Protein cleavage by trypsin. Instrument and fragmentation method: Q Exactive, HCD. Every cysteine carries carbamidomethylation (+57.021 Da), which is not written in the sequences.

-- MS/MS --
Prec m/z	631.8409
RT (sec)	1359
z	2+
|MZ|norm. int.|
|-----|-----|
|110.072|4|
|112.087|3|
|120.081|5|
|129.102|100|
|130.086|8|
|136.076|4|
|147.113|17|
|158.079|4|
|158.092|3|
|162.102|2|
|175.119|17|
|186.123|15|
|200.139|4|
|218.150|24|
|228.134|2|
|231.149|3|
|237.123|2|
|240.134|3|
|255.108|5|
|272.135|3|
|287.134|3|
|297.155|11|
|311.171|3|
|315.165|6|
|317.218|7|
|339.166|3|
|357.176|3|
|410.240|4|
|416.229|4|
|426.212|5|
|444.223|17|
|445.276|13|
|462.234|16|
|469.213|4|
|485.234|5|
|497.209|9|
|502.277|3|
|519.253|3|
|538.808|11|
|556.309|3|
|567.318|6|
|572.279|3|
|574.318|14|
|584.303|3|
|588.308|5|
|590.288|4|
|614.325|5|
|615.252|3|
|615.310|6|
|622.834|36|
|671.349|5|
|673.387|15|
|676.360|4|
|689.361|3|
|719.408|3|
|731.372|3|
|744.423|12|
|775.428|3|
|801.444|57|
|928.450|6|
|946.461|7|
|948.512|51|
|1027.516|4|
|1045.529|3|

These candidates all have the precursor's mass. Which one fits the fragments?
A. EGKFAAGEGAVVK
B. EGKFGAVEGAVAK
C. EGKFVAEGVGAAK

B fits best. Ion types: b and y; matched: 7 for A, 18 for B and 10 for C.

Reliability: 99%
Explained peaks: y1 147.11, y2 218.15, y3 317.22, y5 445.28, y6 574.32, y7 673.39, y8 744.42, y9 801.44, y10 948.51, y11^2 538.81, y12^2 567.32, b3 315.17, b4 462.23, b5 519.25, b6 590.29, b7 689.36, b10 946.46, b11 1045.53, y1-H2O 129.10, y1-NH3 130.09, y2-H2O 200.14, y6-H2O 556.31, b3-H2O 297.16, b4-H2O 444.22, b6-H2O 572.28, b6-NH3^2 287.13, b7-H2O 671.35, b10-H2O 928.45, b11-H2O 1027.52, prec-H2O^2 622.83, int. GK 186.12, int. GAV 228.13, int. GAVE 357.18, imm F 120.08